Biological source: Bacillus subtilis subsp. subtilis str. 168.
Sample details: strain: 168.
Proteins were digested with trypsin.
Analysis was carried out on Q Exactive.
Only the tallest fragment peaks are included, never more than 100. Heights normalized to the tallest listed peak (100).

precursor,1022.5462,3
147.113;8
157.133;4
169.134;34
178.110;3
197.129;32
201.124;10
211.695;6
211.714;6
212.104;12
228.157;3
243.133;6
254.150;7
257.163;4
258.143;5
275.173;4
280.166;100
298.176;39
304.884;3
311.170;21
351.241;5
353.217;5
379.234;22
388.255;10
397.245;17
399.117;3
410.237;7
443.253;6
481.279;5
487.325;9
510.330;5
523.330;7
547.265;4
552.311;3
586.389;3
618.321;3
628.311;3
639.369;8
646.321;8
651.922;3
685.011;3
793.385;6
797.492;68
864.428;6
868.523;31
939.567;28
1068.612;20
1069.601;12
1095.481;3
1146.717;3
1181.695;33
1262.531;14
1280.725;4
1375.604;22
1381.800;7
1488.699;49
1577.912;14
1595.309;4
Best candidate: IGM(ox)TQVFAEN(-nh3)GDLIPVTVIEAAPNVVLQK, probability 70%
Measured neutral mass: 3064.617 Da
Ion assignments:
- 147.113: y1+
- 169.134: int(PV-CO)
- 197.129: int(PV)
- 201.124: int(VT)
- 212.104: int(PN)
- 243.133: int(IE)
- 254.150: b3-CH4SO+
- 257.163: y2-H2O+
- 258.143: y2-NH3+
- 275.173: y2+
- 280.166: int(PVT-H2O)
- 298.176: int(PVT)
- 311.170: int(PNV)
- 388.255: y3+
- 397.245: int(PVTV)
- 399.117: int(EN(-nh3)GD)
- 410.237: int(PNVV)
- 443.253: int(TVIE)
- 487.325: y4+
- 510.330: int(PVTVI)
- 547.265: b5+
- 586.389: y5+
- 628.311: b6-H2O+
- 639.369: int(PVTVIE)
- 646.321: b6+
- 793.385: b7+
- 797.492: y7+
- 864.428: b8+
- 868.523: y8+
- 939.567: y9+
- 1068.612: y10+
- 1181.695: y11+
- 1262.531: b12+
- 1375.604: b13+
- 1381.800: y13+
- 1488.699: b14+
- 1577.912: y15+